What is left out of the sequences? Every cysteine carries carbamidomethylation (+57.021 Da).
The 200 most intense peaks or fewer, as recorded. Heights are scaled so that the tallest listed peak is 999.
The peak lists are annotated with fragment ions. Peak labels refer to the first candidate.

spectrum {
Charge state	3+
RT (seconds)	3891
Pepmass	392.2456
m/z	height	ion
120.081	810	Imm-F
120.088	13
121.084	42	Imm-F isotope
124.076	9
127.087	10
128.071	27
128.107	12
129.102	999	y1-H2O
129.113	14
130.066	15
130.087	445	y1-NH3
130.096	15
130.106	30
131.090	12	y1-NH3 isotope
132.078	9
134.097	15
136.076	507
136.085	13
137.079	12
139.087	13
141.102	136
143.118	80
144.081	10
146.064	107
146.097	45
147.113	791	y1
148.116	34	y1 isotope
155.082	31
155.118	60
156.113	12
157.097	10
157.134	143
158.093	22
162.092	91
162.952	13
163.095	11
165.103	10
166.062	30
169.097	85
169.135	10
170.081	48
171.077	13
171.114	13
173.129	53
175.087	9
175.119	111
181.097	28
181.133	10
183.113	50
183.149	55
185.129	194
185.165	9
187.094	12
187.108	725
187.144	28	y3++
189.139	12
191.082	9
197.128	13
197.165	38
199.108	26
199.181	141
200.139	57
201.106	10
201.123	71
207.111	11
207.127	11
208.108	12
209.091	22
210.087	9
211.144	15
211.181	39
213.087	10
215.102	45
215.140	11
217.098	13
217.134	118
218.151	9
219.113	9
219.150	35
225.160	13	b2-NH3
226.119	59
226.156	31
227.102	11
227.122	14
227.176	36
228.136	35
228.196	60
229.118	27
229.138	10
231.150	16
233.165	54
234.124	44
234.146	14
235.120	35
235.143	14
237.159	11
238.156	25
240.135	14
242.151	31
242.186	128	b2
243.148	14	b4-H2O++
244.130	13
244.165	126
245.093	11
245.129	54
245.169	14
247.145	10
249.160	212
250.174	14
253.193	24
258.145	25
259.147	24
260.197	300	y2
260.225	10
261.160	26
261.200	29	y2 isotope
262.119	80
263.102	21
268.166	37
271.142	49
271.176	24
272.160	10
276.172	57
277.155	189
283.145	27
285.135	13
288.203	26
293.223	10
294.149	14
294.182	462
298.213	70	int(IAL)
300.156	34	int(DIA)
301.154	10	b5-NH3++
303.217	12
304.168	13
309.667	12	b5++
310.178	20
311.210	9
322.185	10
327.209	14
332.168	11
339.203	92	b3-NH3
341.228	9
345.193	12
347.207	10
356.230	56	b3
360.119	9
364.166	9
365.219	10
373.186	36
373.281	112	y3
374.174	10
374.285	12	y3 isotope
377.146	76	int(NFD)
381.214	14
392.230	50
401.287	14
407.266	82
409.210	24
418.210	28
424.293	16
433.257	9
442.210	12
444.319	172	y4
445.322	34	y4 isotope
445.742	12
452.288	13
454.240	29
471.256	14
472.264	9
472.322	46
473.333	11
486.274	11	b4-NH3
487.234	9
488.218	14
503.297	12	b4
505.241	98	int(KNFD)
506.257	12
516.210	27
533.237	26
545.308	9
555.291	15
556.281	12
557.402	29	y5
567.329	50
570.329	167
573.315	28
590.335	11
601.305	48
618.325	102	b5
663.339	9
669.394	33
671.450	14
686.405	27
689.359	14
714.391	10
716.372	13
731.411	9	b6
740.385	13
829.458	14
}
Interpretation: LKNFDIALIK (99%)
Elemental formula: C56H95N13O14
Mass error: +2.4 ppm
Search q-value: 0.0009
Measured neutral mass: 1173.715 Da
Stretches of unproven order: L1-K2

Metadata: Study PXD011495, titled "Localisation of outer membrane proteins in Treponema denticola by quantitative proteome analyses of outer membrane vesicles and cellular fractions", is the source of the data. The origin of the sample is Treponema denticola ATCC 35405. The digest was prepared with trypsin. Run on Q Exactive, fragmented with HCD.